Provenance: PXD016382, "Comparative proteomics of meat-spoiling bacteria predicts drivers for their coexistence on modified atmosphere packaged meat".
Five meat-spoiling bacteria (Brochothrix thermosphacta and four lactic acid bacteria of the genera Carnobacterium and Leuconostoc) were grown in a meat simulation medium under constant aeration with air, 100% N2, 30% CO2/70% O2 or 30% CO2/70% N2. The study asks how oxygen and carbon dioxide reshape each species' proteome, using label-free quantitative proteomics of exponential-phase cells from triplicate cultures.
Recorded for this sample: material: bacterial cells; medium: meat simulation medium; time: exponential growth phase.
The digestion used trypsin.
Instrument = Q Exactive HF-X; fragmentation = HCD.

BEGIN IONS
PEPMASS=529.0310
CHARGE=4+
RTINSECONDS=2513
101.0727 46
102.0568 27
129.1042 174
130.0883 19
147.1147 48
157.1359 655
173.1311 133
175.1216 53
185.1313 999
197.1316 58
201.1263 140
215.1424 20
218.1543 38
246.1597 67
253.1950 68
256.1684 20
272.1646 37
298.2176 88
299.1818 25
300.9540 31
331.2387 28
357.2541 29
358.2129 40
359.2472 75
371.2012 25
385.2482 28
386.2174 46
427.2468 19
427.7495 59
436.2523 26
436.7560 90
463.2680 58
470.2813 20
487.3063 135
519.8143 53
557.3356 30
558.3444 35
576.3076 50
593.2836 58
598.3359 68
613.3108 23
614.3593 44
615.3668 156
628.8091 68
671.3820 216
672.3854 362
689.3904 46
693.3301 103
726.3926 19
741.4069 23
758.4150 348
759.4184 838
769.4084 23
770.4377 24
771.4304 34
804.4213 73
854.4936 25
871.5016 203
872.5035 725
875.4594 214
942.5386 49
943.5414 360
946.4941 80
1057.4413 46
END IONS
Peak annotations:
175.1216  y1 +R
246.1597  y2 +A
359.2472  y3 +I
487.3063  y4 +Q
615.3668  y5 +Q
201.1263  b2 +SI
593.2836  b11 2+
628.8091  b12 2+ +A
693.3301  b13 2+ +E
470.2813  y4-NH3
598.3359  y5-NH3
173.1311  a2
101.0727  Imm-Q
102.0568  Imm-E
Ranked matches: {"SIKPSGDHFTDAEIQQIAR": 0.90}
Molecular formula: C91H145N27O31; Calculated monoisotopic mass: 2112.0600 Da; Explained intensity: 15%; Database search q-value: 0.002
Apparently also in the isolation window: IALSGGPELAK/2 at m/z 528.32, with y1 147.1147, b2 185.1313, y2 218.1543, b3 298.2176, y3 331.2387, b4 385.2482, y5 557.3356, y6 614.3593, y7 671.3820, y8 758.4150, y9 871.5016, y10 942.5386